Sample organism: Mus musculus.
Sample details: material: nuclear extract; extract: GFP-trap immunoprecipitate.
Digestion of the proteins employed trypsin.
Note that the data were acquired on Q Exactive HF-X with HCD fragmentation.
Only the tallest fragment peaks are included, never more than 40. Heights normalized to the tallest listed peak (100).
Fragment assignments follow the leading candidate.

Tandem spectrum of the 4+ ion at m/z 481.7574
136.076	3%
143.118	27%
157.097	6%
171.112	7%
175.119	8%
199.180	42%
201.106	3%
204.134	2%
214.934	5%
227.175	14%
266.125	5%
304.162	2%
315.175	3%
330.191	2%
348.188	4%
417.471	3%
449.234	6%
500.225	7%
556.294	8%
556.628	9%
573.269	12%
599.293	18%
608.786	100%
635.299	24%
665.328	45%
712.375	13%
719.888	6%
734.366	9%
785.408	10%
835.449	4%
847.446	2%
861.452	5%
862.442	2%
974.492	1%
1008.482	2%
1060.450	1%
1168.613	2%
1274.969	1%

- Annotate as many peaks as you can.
  175.119 [y1 +R], 304.162 [y2 +E], 330.191 [y5^2+ +KNI], 861.452 [y7 +SD], 1168.613 [y10 +PPL], 719.888 [y12^2+ +NR], 785.408 [y13^2+ +M], 556.294 [y14^3+ +P], 417.471 [y14^4+], 171.112 [b2 +GI], 143.118 [a2], 556.628 [y14^3+ M+1]

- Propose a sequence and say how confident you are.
  GISPMNRPPLSDKNIER 0.99
Probably mixed in: HQSFVLVGETGSGK, charge 3, m/z 482.58; its peaks: 204.134 [y2], 266.125 [b2], 348.188 [y4], 449.234 [y5], 500.225 [b4], 599.293 [b5], 635.299 [y7], 712.375 [b6], 734.366 [y8], 847.446 [y9]